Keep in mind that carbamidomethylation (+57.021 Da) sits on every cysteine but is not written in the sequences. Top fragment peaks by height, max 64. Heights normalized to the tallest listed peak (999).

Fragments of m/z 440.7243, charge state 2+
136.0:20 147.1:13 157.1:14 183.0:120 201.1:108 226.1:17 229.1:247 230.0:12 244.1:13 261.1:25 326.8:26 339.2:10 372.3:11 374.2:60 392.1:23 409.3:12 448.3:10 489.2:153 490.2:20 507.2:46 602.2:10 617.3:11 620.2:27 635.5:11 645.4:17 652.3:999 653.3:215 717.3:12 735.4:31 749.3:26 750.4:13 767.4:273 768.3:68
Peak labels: 261.1 = y2, 489.2 = y4, 652.3 = y5, 326.8 = y5++, 767.4 = y6, 229.1 = b2, 392.1 = b3, 507.2 = b4, 620.2 = b5, 749.3 = y6-H2O, 201.1 = a2, 653.3 = y5 isotope, 750.4 = y6-H2O isotope, 768.3 = y6 isotope
Suggested sequence: LDYDLNK 99%
Formula: C39H61N9O14
Precursor mass error: +0.3 ppm
Cleavages seen: 5 of 6
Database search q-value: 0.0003
Neutral mass: 879.434 Da

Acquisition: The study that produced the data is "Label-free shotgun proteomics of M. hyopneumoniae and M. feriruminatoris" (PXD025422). The study's record names Mesomycoplasma hyopneumoniae 232 and Mycoplasma feriruminatoris. Experimental condition: strain: 232; material: cells; medium: Hayflick medium without glucose with 0.5% sodium pyruvate; time: 48 h growth. Protein digestion was performed with trypsin. Mass spectrometer: LTQ Orbitrap Velos. Fragmentation method: CID. MS2 resolution: low (0.5 m/z tolerance).